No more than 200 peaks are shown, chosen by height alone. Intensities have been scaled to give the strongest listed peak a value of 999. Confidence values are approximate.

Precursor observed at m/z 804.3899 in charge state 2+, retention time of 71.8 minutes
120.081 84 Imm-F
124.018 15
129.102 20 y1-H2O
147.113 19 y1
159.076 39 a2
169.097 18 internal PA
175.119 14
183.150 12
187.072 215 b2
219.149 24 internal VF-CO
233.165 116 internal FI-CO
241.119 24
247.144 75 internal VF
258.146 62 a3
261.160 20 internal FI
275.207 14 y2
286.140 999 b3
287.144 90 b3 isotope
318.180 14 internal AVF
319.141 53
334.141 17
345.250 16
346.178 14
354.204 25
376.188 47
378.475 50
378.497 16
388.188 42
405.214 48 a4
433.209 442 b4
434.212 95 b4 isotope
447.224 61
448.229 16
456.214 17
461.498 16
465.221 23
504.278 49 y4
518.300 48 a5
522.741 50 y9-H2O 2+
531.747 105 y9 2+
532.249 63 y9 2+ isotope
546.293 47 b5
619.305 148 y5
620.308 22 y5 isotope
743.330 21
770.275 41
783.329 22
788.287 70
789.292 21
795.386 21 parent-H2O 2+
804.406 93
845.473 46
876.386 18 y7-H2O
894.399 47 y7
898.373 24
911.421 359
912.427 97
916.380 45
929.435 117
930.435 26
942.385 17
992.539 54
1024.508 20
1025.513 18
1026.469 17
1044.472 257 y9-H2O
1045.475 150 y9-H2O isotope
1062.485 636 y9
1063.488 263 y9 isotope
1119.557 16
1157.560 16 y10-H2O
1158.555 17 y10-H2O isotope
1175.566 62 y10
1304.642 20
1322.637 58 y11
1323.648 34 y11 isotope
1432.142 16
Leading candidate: DAVFIPAGW(+31.99)DNDKK (prob. 90%)
Molecular formula: C72H106N18O24 | Calculated monoisotopic mass: 1606.7627 Da | Mass error: +1.6 ppm | Share of listed intensity explained: 73% | Bond coverage: 9 of 13 | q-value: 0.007 | Protein: Cytoplasmic dynein 1 light intermediate chain 1 (DYNC1LI1, Q9Y6G9) | Residues the ladder does not order: D1-A2, P6-A7, G8-W9, N11-D12

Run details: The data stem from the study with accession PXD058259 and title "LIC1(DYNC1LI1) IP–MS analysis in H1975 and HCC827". Sample: Homo sapiens. Digestion: trypsin. These are HCD spectra.